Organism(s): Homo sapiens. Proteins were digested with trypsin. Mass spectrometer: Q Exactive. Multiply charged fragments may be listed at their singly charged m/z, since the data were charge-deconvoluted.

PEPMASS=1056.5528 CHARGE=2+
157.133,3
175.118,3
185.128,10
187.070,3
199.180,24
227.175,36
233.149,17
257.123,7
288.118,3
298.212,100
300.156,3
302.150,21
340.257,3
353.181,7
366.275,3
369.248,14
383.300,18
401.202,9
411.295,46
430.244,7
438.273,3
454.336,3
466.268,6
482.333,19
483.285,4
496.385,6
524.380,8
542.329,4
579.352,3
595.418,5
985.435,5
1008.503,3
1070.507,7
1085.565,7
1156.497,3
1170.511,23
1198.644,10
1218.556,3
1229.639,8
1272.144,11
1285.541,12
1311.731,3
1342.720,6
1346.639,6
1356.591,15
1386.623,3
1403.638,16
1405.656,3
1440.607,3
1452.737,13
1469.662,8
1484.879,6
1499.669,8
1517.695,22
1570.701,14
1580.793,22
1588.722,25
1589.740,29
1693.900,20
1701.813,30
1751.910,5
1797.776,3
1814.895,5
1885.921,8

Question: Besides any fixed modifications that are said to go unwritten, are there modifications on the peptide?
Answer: The answer is no.

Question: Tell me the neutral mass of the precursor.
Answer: In daltons, 2111.091, from (m/z − 1.00728) × 2.

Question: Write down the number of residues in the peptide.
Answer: A total of 20 residues.

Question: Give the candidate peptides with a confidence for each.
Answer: LIALLANGEFHSGEQLGETL (confidence 99%)

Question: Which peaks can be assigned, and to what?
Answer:
int(IA-CO) 157.133
int(IA) 185.128
int(GE) 187.070
a2 199.180
b2 227.175
y2 233.149
int(GET) 288.118
b3 298.212
int(LGE) 300.156
int(ALLA) 369.248
a4 383.300
y4-H2O 401.202
b4 411.295
a5 496.385
b5 524.380
b6 595.418
y10 1070.507
y12 1346.639
y13-NH3 1386.623
y13 1403.638
b14 1452.737
y14-H2O 1499.669
y14 1517.695
y15-H2O 1570.701
b15 1580.793
y15 1588.722
b16 1693.900
y16 1701.813
y17 1814.895
y18 1885.921

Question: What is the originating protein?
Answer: Bifunctional ligase/repressor BirA (birA, P06709, Escherichia coli), residues 10 to 29.

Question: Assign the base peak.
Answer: m/z 298.212 is due to b3, that is, the first 3 residues (LIA), charge 1+.

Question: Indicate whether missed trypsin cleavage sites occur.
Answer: Count: 0.